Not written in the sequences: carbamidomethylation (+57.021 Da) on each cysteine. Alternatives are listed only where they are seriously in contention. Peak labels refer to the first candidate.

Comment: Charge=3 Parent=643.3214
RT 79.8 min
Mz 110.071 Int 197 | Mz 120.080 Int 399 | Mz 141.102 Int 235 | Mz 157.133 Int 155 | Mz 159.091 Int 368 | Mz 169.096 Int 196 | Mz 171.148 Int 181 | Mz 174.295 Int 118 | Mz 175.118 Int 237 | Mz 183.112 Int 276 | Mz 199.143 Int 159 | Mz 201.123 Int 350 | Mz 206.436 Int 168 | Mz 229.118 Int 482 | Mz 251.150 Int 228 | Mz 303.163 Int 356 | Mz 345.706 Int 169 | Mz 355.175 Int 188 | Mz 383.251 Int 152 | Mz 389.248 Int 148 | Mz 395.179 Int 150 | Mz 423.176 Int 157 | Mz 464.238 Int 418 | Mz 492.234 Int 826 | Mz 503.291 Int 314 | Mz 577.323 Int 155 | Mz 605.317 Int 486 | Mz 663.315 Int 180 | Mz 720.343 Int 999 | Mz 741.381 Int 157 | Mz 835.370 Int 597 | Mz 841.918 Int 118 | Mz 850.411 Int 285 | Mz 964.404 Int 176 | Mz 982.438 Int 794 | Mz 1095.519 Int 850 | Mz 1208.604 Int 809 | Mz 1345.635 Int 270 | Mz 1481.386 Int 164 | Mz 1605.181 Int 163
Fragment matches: y1 +R 175.118, y3 +LT 389.248, y4 +N 503.291, y5 +C 663.315, y7 +DG 835.370, y8 +F 982.438, y9 +L 1095.519, y14++ 850.411, b2 +LD 229.118, b6 720.343, b10 1208.604, a2 201.123, int. PA-CO 141.102, int. PA 169.096, int. HL 251.150, int. PAW 355.175, int. AWH 395.179, int. PAWH 492.234, int. PAWHL 605.317, imm H 110.071, imm F 120.080, imm W 159.091
Peptide matches:
#1 LDPAWHLLFDGCNLTR, 99%
Modifications: only the fixed ones
Molecular formula: C87H130N24O24S
Share of listed intensity explained: 73%
Cleavages seen: 10 of 15
Organism: Homo sapiens
Neutral mass: 1926.942 Da

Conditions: Biological source: Homo sapiens. Sample conditions: clinical group: histologically normal; time: adult; material: B cells; extract: basic reversed-phase peptide fractionation; method: basic reversed-phase fractionation, LTQ Orbitrap Elite; fraction: 05. Fragmentation was done with HCD.